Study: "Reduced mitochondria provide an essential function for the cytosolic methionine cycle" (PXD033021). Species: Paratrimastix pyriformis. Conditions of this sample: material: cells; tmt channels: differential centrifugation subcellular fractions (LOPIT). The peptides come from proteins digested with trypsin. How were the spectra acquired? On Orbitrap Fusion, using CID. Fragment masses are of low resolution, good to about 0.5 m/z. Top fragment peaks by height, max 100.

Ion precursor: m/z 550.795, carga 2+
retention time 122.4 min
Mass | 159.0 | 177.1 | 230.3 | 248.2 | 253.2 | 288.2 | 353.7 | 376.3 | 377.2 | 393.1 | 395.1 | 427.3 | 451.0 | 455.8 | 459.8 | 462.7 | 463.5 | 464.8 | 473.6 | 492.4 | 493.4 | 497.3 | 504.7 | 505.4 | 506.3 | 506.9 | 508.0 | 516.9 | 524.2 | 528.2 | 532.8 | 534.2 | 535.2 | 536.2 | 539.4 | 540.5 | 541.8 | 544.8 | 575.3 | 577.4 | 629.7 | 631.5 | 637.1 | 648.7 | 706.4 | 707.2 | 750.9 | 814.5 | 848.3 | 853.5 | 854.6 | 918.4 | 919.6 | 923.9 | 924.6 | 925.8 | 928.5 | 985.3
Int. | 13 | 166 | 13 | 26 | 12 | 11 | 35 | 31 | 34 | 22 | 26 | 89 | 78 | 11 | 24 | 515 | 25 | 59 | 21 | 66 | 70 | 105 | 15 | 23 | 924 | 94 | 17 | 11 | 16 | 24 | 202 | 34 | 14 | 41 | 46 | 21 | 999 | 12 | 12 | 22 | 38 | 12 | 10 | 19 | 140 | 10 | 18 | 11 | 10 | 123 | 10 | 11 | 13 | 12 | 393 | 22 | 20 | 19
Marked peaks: y2+ 177.1; y3+ 248.2; y4+ 395.1; b1+ 393.1; b2+ 506.3; b3+ 577.4; b4+ 706.4; b5+ 853.5; b6+ 924.6; y4-H2O+ 377.2; precursor-H2O++ 541.8; b4+ M+1 707.2; b5+ M+1 854.6
Putative IDs: {"(+229.16)-YLAEFASA": "near certain, 99%"}
Modifications: a TMT 6/10/11-plex tag on the N-terminus
Intensity explained: 59%
Bond coverage: 6 of 7
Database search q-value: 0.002
Observed mass: 1099.575 Da
Residues the ladder does not order: S7-A8